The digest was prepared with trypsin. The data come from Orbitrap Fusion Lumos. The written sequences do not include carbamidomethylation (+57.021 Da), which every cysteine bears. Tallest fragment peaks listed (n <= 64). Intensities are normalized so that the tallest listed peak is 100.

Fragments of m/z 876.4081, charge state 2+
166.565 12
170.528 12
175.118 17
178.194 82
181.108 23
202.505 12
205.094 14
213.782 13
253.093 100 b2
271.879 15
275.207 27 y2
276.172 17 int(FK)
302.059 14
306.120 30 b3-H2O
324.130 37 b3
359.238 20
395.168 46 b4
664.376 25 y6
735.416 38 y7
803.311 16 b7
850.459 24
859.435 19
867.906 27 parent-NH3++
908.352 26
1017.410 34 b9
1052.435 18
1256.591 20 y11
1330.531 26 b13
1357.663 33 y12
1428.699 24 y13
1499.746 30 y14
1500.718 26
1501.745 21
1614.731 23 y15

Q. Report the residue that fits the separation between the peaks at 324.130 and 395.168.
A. The distance between the peaks is 71.038, which fits the residue mass of alanine (A), 71.037.

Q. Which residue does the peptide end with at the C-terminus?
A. Lysine, written K.

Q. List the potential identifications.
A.
- HDAATCFVDAGNAFKK (firm)

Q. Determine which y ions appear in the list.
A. y2, y6, y7, y11, y12, y13, y14 and y15.

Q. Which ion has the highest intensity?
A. The ion at m/z 253.093 is b2, corresponding to the first 2 residues (HD), charge 1+.